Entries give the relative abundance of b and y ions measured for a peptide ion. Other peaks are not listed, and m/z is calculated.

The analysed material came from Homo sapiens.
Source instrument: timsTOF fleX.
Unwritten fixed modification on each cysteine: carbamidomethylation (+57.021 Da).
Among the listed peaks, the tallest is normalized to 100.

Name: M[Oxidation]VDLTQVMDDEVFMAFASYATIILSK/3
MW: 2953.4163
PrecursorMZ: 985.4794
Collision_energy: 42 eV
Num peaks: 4
908.545 57 y8
934.437 100 b8
995.577 83 y9
1066.614 90 y10

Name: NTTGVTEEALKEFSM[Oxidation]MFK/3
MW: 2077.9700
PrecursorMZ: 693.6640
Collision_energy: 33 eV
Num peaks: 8
753.354 40 y12^2
803.878 43 y13^2
853.412 28 y14^2
881.923 100 y15^2
932.447 63 y16^2
982.971 32 y17^2
1063.495 60 y8
1247.616 57 y10

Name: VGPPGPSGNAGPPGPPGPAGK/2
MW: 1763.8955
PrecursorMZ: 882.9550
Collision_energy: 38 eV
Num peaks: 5
834.410 37 b10
891.432 100 b11
931.500 26 y11
1002.537 35 y12
1116.580 75 y13

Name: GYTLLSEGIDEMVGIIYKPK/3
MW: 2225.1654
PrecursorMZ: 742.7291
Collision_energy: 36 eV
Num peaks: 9
535.324 45 y4
818.513 43 y7
839.940 66 y15^2
896.482 15 y16^2
917.582 28 y8
953.024 76 y17^2
1003.548 100 y18^2
1048.622 41 y9
1085.079 43 y19^2